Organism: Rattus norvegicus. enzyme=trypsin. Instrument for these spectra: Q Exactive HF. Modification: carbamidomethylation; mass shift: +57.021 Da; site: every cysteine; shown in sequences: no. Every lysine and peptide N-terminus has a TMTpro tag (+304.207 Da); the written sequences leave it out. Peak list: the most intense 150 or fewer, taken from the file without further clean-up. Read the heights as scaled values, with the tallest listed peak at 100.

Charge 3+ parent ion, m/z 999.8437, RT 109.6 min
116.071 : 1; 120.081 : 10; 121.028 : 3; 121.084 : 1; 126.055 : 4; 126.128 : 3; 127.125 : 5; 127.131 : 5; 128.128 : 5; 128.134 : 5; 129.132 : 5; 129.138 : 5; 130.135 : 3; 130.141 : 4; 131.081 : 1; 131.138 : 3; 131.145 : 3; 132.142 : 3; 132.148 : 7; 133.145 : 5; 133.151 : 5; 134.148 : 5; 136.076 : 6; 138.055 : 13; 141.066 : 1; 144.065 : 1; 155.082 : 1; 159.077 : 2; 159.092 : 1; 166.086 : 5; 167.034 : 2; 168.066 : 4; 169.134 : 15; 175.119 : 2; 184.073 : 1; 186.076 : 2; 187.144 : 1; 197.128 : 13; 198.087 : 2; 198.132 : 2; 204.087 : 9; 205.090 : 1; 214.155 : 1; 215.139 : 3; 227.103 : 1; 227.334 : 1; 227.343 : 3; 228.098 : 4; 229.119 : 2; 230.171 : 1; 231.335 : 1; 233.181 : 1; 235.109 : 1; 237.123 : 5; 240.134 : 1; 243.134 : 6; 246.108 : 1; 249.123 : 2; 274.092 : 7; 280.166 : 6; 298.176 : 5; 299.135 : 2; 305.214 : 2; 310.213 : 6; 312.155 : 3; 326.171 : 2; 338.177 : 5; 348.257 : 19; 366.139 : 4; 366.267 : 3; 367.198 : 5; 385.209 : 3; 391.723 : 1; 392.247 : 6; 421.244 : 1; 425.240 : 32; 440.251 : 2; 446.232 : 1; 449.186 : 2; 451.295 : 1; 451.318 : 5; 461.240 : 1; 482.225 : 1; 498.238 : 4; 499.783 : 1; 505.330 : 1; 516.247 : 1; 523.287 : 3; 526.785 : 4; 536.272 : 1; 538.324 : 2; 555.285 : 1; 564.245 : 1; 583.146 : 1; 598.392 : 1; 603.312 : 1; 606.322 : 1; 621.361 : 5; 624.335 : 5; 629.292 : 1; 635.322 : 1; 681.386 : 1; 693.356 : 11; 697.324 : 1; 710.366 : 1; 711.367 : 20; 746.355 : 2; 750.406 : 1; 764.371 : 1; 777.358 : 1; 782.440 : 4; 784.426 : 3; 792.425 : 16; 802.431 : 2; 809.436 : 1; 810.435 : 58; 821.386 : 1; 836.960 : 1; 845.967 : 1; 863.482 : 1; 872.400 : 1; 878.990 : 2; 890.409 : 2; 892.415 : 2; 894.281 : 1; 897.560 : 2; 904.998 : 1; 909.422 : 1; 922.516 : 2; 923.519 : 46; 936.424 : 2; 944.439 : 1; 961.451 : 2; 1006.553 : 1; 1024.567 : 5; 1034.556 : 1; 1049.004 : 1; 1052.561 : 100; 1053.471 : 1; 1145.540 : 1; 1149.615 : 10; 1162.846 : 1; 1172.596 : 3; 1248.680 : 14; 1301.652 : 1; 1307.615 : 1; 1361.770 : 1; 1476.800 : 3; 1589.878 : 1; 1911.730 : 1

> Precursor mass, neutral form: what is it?
2996.509 Da [(m/z − 1.00728) × 3].

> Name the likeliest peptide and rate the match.
#1 SMTSVLEPVLDLTYPVTSMFTGSAF (confident, 99%)

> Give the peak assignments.
166.086: y1, 237.123: y2, 482.225: y5, 629.292: y6, 392.247: b1, 523.287: b2, 624.335: b3, 711.367: b4, 810.435: b5, 923.519: b6, 1052.561: b7, 1149.615: b8, 1248.680: b9, 1361.770: b10, 1476.800: b11, 1589.878: b12, 606.322: b3-H2O, 693.356: b4-H2O, 792.425: b5-H2O, 1034.556: b7-H2O, 782.440: a5, 1024.567: a7, 131.081: int. TG-CO, 141.066: int. TG-H2O, 159.077: int. TG, 169.134: int. PV-CO, 187.144: int. LT-CO, 197.128: int. PV, 215.139: int. LT, 227.103: int. EP, 228.098: int. TGS-H2O, 229.119: int. LD, 243.134: int. LE, 246.108: int. TGS, 249.123: int. FT, 280.166: int. PVT-H2O, 298.176: int. PVT, 310.213: int. PVL, 326.171: int. EPV, 385.209: int. PVTS, 425.240: int. PVLD, 461.240: int. TYPV, 516.247: int. PVTSM, 538.324: int. PVLDL, 120.081: Imm-F, 136.076: Imm-Y, 305.214: intact tag, 126.128: reporter ion, 127.125: reporter ion, 127.131: reporter ion, 128.128: reporter ion, 128.134: reporter ion, 129.132: reporter ion, 129.138: reporter ion, 130.135: reporter ion, 130.141: reporter ion, 131.138: reporter ion, 131.145: reporter ion, 132.142: reporter ion, 132.148: reporter ion, 133.145: reporter ion, 133.151: reporter ion, 134.148: reporter ion, 121.084: Imm-F iso1, 198.132: int. PV iso1